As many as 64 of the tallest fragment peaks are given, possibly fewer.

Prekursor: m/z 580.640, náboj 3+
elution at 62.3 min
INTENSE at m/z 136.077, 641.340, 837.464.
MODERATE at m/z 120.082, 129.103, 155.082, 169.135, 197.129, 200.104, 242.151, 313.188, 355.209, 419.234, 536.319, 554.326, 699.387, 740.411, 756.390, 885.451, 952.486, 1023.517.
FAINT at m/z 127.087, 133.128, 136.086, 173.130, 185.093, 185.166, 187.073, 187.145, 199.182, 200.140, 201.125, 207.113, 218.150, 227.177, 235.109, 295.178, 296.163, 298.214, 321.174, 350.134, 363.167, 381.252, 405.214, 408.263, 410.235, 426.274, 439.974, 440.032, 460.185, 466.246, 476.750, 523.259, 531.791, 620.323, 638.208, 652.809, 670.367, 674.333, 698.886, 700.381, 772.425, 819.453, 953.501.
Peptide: QALLQYADPVSAQHAK
Est. probability: 90%
PTMs: none
Formula: C77H122N22O24
Monoisotopic mass: 1738.9002 Da
Explained intensity: 77%
Cleavages seen: 11 of 15
Source protein: Polypyrimidine tract-binding protein 1 (PTBP1, P26599)
Protein's organism: Homo sapiens
Stretches of unproven order: Q1-A2, S11-Q13, A15-K16
Marked peaks: 129.103 y1-H2O; 136.077 Y immonium; 169.135 PV-CO internal; 187.073 AD internal; 197.129 PV internal; 199.182 LL-CO internal; 200.104 b2; 200.140 y2-H2O; 201.125 y2-NH3; 207.113 YA-CO internal; 218.150 y2; 227.177 LL internal; 235.109 YA internal; 242.151 LQ internal; 295.178 b3-H2O; 296.163 b3-NH3; 298.214 ALL internal; 313.188 b3; 321.174 y6²⁺; 350.134 YAD internal; 355.209 y3; 363.167 QYA internal; 405.214 LQY internal; 408.263 b4-H2O; 419.234 y8²⁺; 426.274 b4; 466.246 y4-NH3; 476.750 y9²⁺; 536.319 b5-H2O; 554.326 b5; 641.340 y6; 699.387 b6-H2O; 740.411 y7; 819.453 y8-H2O; 837.464 y8; 885.451 b8-H2O; 952.486 y9; 1023.517 y10

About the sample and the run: The sample is from Homo sapiens. Experimental condition: material: cultured cells; fraction: HILIC fraction 11. Method used for fragmentation: HCD.